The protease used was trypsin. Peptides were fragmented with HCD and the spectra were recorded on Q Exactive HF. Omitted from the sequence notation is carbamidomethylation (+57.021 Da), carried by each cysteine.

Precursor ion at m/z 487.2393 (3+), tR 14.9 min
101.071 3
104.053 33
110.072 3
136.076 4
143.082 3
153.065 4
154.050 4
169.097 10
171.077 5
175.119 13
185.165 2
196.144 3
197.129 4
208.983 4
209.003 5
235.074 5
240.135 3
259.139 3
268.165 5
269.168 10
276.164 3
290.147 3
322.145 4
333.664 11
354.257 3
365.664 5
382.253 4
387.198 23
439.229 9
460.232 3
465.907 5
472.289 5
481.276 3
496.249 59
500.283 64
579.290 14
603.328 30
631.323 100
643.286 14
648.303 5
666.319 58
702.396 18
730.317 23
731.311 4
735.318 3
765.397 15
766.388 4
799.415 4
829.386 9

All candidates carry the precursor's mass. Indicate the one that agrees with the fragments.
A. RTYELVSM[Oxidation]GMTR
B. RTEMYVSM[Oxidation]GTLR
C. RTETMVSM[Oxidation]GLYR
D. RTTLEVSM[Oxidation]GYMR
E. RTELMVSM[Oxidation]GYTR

E - RTELMVSM[Oxidation]GYTR.

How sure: 99%
Fragment matches: y1 at 175.119, y2 at 276.164, y3 at 439.229, y4 at 496.249, y5 at 643.286, y5^2+ at 322.145, y6 at 730.317, y6^2+ at 365.664, y7 at 829.386, b3 at 387.198, b4 at 500.283, b5 at 631.323, y2-NH3 at 259.139, y5-CH4SO at 579.290, y5-CH4SO^2+ at 290.147, y6-CH4SO at 666.319, y6-CH4SO^2+ at 333.664, b7-H2O at 799.415, a4 at 472.289, a5 at 603.328, p-CH4SO^3+ at 465.907, int SM[Oxidation] at 235.074, imm. M at 104.053, imm. Y at 136.076